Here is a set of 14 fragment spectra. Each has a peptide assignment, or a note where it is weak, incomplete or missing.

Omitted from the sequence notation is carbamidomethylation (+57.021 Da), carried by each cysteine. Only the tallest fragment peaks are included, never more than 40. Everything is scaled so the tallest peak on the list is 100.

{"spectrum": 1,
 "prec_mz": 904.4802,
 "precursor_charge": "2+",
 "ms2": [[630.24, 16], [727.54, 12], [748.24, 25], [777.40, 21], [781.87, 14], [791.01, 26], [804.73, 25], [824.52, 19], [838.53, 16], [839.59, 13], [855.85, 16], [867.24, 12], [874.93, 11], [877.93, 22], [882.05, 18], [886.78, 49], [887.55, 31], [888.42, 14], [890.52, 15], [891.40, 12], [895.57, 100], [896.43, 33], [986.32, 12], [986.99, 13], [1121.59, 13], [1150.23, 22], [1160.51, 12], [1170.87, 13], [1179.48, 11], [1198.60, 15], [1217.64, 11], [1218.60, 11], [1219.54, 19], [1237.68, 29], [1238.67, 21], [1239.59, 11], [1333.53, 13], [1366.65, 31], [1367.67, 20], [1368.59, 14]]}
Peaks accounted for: 630.24 [y5 or a6], 777.40 [y6], 890.52 [y7], 895.57 [precursor-H2O^2], 1160.51 [b10-H2O], 1237.68 [y10], 1238.67 [y10+i], 1366.65 [y11], 1367.67 [y11+i]
Potential peptides:
* EAIKESMELFLLQEK	very high, 99%
Modified residues: none
Cleavages seen: 4 of 14

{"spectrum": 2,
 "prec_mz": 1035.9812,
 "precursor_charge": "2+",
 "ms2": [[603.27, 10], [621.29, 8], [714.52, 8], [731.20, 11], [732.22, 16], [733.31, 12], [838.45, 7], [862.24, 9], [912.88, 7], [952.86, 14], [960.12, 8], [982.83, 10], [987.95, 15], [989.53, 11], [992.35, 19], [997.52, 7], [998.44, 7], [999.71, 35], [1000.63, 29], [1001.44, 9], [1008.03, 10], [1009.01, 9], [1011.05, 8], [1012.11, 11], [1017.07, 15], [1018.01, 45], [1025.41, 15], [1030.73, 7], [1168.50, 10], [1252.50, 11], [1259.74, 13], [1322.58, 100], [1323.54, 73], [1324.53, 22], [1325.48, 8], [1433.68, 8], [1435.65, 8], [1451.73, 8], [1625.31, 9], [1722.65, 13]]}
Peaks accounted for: 603.27 [b5-H2O], 621.29 [b5], 731.20 [b6-H2O], 732.22 [b6-NH3], 838.45 [y15-H2O^2], 1025.41 [y9], 1322.58 [y12], 1323.54 [y12+i], 1433.68 [y13-NH3], 1722.65 [b15]
Potential peptides:
* YLTNEQPAESDM[+15.9949]EVVTTK	low, 60%

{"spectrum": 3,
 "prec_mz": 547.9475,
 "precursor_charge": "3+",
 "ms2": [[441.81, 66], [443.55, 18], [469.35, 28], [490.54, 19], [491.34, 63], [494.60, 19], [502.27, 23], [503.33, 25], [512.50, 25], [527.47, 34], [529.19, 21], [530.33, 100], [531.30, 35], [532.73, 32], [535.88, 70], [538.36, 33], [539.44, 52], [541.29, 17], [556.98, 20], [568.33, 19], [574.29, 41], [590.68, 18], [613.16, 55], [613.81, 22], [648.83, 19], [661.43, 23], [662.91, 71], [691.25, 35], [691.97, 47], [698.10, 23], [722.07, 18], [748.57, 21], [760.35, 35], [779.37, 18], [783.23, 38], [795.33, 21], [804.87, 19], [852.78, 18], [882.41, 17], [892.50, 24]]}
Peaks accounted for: 441.81 [b8^2], 469.35 [b4], 491.34 [b9^2], 530.33 [y5], 531.30 [y5+i], 556.98 [b10^2], 613.16 [b11^2], 661.43 [y6], 662.91 [b12^2], 691.25 [b13^2], 748.57 [b14^2], 760.35 [y7], 783.23 [b7], 882.41 [b8]
Potential peptides:
* DHTDSNIVVMLVGNK	very high, 99%
Modified residues: none
Cleavages seen: 9 of 14

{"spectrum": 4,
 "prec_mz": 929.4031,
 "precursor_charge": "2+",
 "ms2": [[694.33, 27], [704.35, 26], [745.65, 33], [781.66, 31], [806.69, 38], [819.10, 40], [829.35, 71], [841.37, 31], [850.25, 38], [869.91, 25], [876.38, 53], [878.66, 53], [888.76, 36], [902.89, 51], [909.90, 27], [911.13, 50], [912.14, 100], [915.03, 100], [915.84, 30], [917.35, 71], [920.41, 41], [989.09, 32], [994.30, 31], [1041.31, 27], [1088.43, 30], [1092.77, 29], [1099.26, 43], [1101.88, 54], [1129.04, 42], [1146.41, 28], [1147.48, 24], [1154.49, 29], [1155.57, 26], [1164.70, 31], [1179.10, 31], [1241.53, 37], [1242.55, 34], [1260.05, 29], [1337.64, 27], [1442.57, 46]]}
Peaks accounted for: 694.33 [y6], 704.35 [b6], 920.41 [precursor-H2O^2], 1146.41 [b10-H2O], 1154.49 [y10], 1155.57 [y10+i], 1241.53 [y11], 1242.55 [y11+i], 1442.57 [b12]
Potential peptides:
* [-17.0265]-QFDNESPYSIMFGPDK	high, 90%
Modified residues: cyclisation to pyroglutamate on the N-terminus
Cleavages seen: 4 of 15

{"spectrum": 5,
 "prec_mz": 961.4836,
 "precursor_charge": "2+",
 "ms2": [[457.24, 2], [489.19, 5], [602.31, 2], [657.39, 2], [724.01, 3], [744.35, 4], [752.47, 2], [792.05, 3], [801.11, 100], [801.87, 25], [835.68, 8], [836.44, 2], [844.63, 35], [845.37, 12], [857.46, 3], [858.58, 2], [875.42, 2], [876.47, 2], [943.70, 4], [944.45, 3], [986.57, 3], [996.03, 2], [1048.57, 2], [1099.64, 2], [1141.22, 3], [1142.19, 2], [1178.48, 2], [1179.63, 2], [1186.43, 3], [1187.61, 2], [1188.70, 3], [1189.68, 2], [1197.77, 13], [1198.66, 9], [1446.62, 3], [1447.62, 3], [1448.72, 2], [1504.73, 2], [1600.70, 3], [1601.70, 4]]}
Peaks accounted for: 457.24 [y3], 724.01 [y12^2], 744.35 [y6], 801.11 [y14^2], 844.63 [y15^2], 857.46 [y7], 986.57 [y8], 1099.64 [y9], 1178.48 [b11], 1179.63 [b11+i], 1186.43 [y10], 1187.61 [y10+i], 1446.62 [y12], 1447.62 [b14-H2O], 1448.72 [b14-H2O+i], 1600.70 [y14], 1601.70 [y14+i]
Potential peptides:
* SFSPGPYSLEISSIFYK	very high, 99%
Modified residues: none
Cleavages seen: 9 of 16

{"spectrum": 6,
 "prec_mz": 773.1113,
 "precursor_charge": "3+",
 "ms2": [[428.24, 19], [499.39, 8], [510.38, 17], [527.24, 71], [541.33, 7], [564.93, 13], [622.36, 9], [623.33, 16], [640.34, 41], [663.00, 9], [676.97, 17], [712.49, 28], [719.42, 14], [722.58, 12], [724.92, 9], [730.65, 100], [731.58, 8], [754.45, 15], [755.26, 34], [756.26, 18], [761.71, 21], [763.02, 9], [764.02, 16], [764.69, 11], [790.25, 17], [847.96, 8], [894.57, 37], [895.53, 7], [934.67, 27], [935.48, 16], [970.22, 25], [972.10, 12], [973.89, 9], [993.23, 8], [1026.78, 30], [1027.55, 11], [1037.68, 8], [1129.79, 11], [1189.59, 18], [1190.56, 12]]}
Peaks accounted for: 541.33 [b15^3], 564.93 [b10^2], 622.36 [y6-NH3], 663.00 [b12^2], 712.49 [b13^2], 730.65 [y21^3], 894.57 [y9], 895.53 [y9+i], 934.67 [y18^2], 970.22 [y19^2], 973.89 [b19^2], 1026.78 [y20^2], 1037.68 [b20^2], 1189.59 [y12], 1190.56 [y12+i]
Potential peptides:
* KHLAPFLPSHPVVPTGGIPQPK	high, 90%
Modified residues: none
Cleavages seen: 10 of 21

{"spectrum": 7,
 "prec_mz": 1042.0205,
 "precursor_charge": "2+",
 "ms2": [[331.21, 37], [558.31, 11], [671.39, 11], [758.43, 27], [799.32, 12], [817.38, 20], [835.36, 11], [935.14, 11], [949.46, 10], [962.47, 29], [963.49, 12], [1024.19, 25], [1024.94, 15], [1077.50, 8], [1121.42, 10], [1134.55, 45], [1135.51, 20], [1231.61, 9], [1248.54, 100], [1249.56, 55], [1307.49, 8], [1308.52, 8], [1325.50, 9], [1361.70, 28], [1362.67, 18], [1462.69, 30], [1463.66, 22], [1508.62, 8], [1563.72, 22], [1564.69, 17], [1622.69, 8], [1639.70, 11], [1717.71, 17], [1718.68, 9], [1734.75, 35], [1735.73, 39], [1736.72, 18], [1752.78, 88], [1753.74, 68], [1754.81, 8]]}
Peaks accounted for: 331.21 [y3], 558.31 [y5], 671.39 [y6], 758.43 [y7], 817.38 [b8-H2O], 835.36 [b8], 935.14 [y18^2], 949.46 [b9], 962.47 [y9], 963.49 [y9+i], 1077.50 [y10], 1121.42 [b11], 1134.55 [y11], 1135.51 [y11+i], 1231.61 [y12-NH3], 1248.54 [y12], 1249.56 [y12+i], 1307.49 [b13-H2O], 1308.52 [b13-NH3], 1325.50 [b13], 1361.70 [y13], 1362.67 [y13+i], 1462.69 [y14], 1463.66 [y14+i], 1508.62 [b15-NH3], 1563.72 [y15], 1564.69 [y15+i], 1622.69 [b16-NH3], 1639.70 [b16], 1734.75 [b17-H2O], 1735.73 [b17-H2O+i], 1752.78 [b17], 1753.74 [b17+i]
Potential peptides:
* VDTGFTTINGDGFSLNIPSK	very high, 99%
Modified residues: none
Cleavages seen: 13 of 19

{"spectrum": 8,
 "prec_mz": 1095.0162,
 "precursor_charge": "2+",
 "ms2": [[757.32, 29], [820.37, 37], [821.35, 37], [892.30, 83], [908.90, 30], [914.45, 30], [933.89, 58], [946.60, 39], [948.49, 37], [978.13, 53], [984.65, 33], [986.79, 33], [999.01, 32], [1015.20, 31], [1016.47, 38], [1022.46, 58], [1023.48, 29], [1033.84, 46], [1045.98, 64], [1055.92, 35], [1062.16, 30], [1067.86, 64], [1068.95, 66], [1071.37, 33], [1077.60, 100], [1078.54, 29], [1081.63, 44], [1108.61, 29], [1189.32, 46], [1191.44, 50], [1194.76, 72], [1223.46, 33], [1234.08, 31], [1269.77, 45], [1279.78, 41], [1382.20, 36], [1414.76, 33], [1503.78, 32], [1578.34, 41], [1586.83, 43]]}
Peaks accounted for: 892.30 [y8], 1191.44 [y11], 1586.83 [b18]
Potential peptides:
* GGLAQGQGSNGAGLEAAM[+15.9949]DIAER	low, 60%

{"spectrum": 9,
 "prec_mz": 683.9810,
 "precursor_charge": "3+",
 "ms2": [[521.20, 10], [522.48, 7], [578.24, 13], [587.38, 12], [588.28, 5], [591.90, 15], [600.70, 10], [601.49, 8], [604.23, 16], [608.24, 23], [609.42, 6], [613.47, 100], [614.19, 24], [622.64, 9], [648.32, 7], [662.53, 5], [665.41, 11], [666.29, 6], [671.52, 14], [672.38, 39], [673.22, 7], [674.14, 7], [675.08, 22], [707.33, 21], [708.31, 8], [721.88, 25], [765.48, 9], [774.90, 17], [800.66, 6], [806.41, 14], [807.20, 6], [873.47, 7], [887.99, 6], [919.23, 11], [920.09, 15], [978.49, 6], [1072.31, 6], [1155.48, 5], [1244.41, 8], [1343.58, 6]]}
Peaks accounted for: 521.20 [y5], 578.24 [b11-H2O^2], 587.38 [b11^2], 604.23 [y12^2], 608.24 [y6], 609.42 [y6+i], 613.47 [b12-H2O^2], 622.64 [b12^2], 672.38 [b13^2], 707.33 [y7], 708.31 [y7+i], 721.88 [b14^2], 765.48 [b15^2], 806.41 [y8], 873.47 [b17^2], 978.49 [y10], 1072.31 [b10], 1155.48 [b11-H2O], 1244.41 [b12], 1343.58 [b13]
Potential peptides:
* VGAPEDDCDITAVVSESSAK	high, 90%
Modified residues: only the fixed ones
Cleavages seen: 8 of 19

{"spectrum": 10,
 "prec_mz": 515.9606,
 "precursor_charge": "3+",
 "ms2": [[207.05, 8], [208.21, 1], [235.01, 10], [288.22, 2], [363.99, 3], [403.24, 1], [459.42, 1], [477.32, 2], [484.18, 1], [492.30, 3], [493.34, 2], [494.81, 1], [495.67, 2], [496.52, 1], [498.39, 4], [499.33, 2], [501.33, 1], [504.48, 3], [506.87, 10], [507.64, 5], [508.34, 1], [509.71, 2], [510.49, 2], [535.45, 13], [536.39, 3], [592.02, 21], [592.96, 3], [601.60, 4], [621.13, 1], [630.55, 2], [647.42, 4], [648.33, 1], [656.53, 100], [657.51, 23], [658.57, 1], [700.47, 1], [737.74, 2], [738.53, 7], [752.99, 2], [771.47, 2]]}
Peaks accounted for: 207.05 [a2], 235.01 [b2], 363.99 [b3], 477.32 [b4], 506.87 [y8^2], 535.45 [y9^2], 592.02 [y10^2], 647.42 [b6], 648.33 [b6+i], 656.53 [y11^2]
Potential peptides:
* AYELGLEVKPWIK	very high, 99%
Modified residues: none
Cleavages seen: 5 of 12

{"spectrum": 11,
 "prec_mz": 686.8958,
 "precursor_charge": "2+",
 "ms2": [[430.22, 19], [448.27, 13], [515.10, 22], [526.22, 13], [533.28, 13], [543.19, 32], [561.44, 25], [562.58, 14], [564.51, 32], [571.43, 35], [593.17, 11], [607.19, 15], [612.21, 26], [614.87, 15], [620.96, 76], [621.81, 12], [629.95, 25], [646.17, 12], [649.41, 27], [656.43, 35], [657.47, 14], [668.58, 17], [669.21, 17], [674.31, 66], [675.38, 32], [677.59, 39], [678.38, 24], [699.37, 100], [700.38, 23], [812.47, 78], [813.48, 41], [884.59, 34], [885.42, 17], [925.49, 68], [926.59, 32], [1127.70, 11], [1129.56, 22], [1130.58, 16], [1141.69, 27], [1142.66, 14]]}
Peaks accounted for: 430.22 [b5-H2O], 448.27 [b5], 533.28 [a6], 614.87 [y11^2], 674.31 [b7], 675.38 [b7+i], 677.59 [precursor-H2O^2], 699.37 [y6], 700.38 [y6+i], 812.47 [y7], 813.48 [y7+i], 925.49 [y8], 926.59 [y8+i], 1127.70 [b11], 1129.56 [y10], 1130.58 [y10+i]
Potential peptides:
* GSVGFILPNLEVK	very high, 99%
Modified residues: none
Cleavages seen: 6 of 12

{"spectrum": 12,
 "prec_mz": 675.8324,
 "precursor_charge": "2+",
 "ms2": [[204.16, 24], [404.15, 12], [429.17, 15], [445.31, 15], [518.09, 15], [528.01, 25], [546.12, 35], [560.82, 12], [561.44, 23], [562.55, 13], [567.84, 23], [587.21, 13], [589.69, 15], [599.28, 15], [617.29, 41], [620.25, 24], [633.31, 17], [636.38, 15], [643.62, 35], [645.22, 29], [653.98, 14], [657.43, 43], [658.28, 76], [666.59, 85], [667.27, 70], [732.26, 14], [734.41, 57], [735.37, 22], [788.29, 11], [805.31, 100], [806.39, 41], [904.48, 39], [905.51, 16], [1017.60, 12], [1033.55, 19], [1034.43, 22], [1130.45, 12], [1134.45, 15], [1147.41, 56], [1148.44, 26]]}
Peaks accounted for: 204.16 [y2], 429.17 [b4-H2O], 546.12 [b5], 567.84 [y11^2], 599.28 [b6-H2O], 617.29 [b6], 620.25 [y6], 666.59 [precursor-H2O^2], 734.41 [y7], 735.37 [y7+i], 788.29 [b8], 805.31 [y8], 806.39 [y8+i], 904.48 [y9], 905.51 [y9+i], 1033.55 [y10], 1034.43 [b10], 1130.45 [b11-NH3], 1134.45 [y11], 1147.41 [b11], 1148.44 [b11+i]
Potential peptides:
* SETEVANGM[+15.9949]VLGK	very high, 99%
Modified residues: oxidation on M9
Cleavages seen: 9 of 12

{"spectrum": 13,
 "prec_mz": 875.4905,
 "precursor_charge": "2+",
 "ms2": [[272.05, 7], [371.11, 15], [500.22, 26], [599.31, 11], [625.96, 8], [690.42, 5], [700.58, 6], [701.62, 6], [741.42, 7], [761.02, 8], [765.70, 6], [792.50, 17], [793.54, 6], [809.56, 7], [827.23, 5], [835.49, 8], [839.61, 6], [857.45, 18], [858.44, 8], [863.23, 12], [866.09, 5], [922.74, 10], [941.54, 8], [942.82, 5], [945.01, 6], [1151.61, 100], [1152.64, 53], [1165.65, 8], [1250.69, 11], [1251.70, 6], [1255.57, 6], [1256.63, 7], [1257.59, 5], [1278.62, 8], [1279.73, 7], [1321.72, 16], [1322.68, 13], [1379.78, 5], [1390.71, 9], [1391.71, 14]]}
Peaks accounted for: 272.05 [b3], 371.11 [b4], 500.22 [b5], 599.31 [b6], 625.96 [y11^2], 690.42 [y12^2], 809.56 [b8], 941.54 [y8], 1151.61 [y10], 1152.64 [y10+i], 1250.69 [y11], 1251.70 [y11+i], 1379.78 [y12]
Potential peptides:
* [+42.0106]-ASAVEVPLAPLEEVKR	high, 90%
Modified residues: acetylation on the N-terminus
Cleavages seen: 5 of 15

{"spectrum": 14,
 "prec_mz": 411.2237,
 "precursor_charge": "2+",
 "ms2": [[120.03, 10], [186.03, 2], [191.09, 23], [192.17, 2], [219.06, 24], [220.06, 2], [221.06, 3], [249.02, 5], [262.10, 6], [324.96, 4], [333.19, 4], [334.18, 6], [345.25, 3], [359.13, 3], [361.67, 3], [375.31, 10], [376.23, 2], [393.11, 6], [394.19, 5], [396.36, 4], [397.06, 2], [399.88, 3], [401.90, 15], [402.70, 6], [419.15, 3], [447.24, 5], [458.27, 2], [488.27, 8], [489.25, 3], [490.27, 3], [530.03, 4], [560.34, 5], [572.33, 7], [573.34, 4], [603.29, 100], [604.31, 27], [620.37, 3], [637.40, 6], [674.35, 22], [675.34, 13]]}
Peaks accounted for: 191.09 [a2], 219.06 [b2], 262.10 [y2], 334.18 [b3], 375.31 [y3], 376.23 [y3+i], 447.24 [b4], 488.27 [y4], 489.25 [y4+i], 560.34 [b5], 603.29 [y5], 604.31 [y5+i], 674.35 [y6], 675.34 [b6]
Potential peptides:
* FADLIDK	very high, 99%
Modified residues: none
Cleavages seen: 6 of 6

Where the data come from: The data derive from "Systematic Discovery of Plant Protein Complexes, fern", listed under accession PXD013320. The material is from Ceratopteris richardii. Digestion protease: trypsin. Recorded on Orbitrap Fusion. Fragment m/z values are accurate only to about 0.5.